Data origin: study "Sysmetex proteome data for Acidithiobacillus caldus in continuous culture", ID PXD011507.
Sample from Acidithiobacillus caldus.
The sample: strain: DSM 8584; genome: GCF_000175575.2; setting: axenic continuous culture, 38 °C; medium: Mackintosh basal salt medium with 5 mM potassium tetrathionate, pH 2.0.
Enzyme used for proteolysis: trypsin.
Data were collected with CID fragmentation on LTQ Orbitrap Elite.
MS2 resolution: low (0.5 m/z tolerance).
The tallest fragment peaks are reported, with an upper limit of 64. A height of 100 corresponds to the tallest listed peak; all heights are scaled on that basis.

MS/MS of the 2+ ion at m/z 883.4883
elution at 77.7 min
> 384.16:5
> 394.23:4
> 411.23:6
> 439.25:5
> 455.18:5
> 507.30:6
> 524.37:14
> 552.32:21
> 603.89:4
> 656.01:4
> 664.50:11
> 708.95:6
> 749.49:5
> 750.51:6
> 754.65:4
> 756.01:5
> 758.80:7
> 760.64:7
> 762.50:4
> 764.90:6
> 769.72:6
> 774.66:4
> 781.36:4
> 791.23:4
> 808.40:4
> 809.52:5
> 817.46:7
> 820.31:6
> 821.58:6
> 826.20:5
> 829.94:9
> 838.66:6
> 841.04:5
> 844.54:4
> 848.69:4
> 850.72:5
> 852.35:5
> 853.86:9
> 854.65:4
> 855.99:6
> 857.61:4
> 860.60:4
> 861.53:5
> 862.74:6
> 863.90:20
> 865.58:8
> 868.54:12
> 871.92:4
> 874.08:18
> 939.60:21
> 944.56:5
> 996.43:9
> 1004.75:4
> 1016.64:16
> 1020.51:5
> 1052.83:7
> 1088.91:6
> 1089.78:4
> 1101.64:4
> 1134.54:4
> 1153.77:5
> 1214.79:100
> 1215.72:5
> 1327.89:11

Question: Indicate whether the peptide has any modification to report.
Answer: Modifications to report: none.

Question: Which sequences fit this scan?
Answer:
1. FAGYLPTPALALAGFTR (almost certain)

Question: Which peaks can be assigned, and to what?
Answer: 664.50 -> y6, 848.69 -> y8, 1016.64 -> y10, 1214.79 -> y12, 1327.89 -> y13, 439.25 -> b4, 552.32 -> b5, 750.51 -> b7, 1215.72 -> b12, 411.23 -> a4, 524.37 -> a5

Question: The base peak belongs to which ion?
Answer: m/z 1214.79 is assigned as y12, that is, the last 12 residues (PTPALALAGFTR), charge 1+.

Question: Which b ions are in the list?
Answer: b4, b5, b7 and b12.